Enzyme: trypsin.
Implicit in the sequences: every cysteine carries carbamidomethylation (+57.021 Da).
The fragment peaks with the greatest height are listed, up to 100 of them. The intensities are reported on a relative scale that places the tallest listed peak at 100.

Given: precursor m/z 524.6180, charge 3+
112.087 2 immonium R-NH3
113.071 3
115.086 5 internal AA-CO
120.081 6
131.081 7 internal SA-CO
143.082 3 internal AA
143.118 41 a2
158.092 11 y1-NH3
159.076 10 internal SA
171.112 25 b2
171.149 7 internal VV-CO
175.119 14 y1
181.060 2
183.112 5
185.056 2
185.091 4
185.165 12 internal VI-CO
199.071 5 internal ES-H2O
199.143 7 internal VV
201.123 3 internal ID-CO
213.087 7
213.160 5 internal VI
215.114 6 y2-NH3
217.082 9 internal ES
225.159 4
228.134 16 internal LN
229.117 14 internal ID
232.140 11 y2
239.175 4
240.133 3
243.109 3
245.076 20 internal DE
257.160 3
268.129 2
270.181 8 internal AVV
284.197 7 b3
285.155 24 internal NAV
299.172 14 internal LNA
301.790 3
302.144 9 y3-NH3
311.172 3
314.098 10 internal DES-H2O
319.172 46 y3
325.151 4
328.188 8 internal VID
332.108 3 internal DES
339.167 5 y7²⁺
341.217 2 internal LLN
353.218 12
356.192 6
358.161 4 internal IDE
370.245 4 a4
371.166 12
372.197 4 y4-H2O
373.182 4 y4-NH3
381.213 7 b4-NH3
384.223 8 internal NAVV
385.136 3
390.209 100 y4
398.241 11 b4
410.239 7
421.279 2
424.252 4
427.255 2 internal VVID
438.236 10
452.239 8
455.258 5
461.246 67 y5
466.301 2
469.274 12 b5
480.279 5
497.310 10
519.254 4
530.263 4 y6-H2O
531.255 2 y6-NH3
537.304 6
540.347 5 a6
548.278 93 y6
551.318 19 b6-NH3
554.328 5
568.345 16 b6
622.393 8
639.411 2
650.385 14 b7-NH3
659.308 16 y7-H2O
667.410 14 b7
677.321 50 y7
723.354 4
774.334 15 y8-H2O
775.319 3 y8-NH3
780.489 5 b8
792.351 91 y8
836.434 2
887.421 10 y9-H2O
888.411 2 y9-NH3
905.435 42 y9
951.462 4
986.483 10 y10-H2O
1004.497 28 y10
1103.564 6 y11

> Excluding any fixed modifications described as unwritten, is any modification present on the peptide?
The answer is no.

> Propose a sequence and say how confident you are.
GLLNAVVIDESAASGR
Confidence in the match: high

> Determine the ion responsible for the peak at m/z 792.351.
The ion at m/z 792.351 is y8, corresponding to the last 8 residues (DESAASGR), charge 1+.